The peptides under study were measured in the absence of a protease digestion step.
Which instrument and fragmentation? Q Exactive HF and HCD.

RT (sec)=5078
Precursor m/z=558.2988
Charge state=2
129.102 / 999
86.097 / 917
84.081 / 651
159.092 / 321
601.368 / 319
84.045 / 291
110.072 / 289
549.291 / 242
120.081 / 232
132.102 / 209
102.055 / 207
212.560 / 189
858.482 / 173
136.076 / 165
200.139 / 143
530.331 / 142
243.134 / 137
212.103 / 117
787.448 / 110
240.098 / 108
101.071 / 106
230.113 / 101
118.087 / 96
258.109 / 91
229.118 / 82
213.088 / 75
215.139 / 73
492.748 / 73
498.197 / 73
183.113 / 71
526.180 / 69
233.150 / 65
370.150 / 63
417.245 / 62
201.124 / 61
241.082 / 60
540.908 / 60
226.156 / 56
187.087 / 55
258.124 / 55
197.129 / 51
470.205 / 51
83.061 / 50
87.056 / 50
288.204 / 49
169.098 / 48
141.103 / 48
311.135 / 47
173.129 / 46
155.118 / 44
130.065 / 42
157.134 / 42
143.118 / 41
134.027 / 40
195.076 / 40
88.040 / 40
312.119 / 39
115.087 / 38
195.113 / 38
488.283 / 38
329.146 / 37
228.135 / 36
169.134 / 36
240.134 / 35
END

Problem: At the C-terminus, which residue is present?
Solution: L/I (leucine or isoleucine).

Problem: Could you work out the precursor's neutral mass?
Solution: Mass (neutral) 1114.583 Da, computed as (m/z − 1.00728) × 2.

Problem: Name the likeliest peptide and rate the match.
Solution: QEAWALERL [very high, 99%]

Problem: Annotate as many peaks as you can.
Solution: {"132.10": "y1", "288.20": "y2", "417.25": "y3", "530.33": "y4", "601.37": "y5", "787.45": "y6", "858.48": "y7", "258.11": "b2", "329.15": "b3", "492.75": "b8++", "240.10": "b2-H2O", "241.08": "b2-NH3", "311.14": "b3-H2O", "312.12": "b3-NH3", "498.20": "b4-NH3", "101.07": "a1", "230.11": "a2", "549.29": "precursor-H2O++", "84.05": "imm E-H2O", "86.10": "imm L/I", "102.06": "imm E", "159.09": "imm W"}

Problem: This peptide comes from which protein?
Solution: Rho family-interacting cell polarization regulator 1 (RIPOR1, Q6ZS17), residues 926 to 934.

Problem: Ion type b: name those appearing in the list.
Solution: b2, b3 and b8.